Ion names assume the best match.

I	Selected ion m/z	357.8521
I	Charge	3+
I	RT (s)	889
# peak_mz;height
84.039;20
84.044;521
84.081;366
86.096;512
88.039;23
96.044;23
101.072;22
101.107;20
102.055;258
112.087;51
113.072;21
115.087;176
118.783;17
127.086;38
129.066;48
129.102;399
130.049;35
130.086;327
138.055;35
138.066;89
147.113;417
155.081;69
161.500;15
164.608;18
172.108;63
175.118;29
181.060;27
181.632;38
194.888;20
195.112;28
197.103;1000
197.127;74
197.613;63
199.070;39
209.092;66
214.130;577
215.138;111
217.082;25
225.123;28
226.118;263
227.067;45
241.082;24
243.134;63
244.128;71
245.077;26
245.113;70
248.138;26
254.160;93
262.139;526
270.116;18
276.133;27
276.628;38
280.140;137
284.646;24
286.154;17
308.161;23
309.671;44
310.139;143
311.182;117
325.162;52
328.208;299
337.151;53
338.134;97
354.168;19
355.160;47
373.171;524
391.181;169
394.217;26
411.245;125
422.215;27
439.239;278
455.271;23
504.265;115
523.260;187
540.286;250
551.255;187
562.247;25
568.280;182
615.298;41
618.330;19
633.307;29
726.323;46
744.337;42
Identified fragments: 147.113 [y1]; 262.139 [y2]; 391.181 [y3]; 504.265 [y4]; 633.307 [y5]; 214.130 [b2]; 311.182 [b3]; 439.239 [b4]; 568.280 [b5]; 284.646 [b5++]; 129.102 [y1-H2O]; 130.086 [y1-NH3]; 244.128 [y2-H2O]; 245.113 [y2-NH3]; 373.171 [y3-H2O]; 615.298 [y5-H2O]; 744.337 [y6-NH3]; 197.103 [b2-NH3]; 422.215 [b4-NH3]; 551.255 [b5-NH3]; 276.133 [b5-NH3++]; 411.245 [a4]; 540.286 [a5]; 215.138 [EL-CO internal]; 217.082 [ED-CO internal]; 225.123 [EL-H2O internal]; 226.118 [PQ internal]; 227.067 [ED-H2O internal]; 243.134 [EL internal]; 245.077 [ED internal]; 254.160 [RP internal]; 337.151 [PQE-H2O internal]; 355.160 [PQE internal]; 84.044 [immonium E-H2O]; 84.081 [immonium K-NH3]; 86.096 [immonium L/I]; 88.039 [immonium D]; 101.072 [immonium Q]; 101.107 [immonium K]; 102.055 [immonium E]; 112.087 [immonium R-NH3]
Peptide candidates: {"GRPQELEDK": 0.99}
Formula: C44H74N14O17; Calculated mass: 1070.5356 Da; Share of listed intensity explained: 78%; Bonds covered: 7 of 8; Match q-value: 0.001; Measured neutral mass: 1070.534 Da

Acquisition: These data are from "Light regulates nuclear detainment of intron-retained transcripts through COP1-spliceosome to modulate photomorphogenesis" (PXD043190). The sample analysed here came from Arabidopsis thaliana. The sample: genotype: DCS3 overexpression (HA tag); treatment: immunoprecipitation bait DCS3 (HA tag). Protease: trypsin. Acquisition details: instrument Orbitrap Fusion, fragmentation HCD.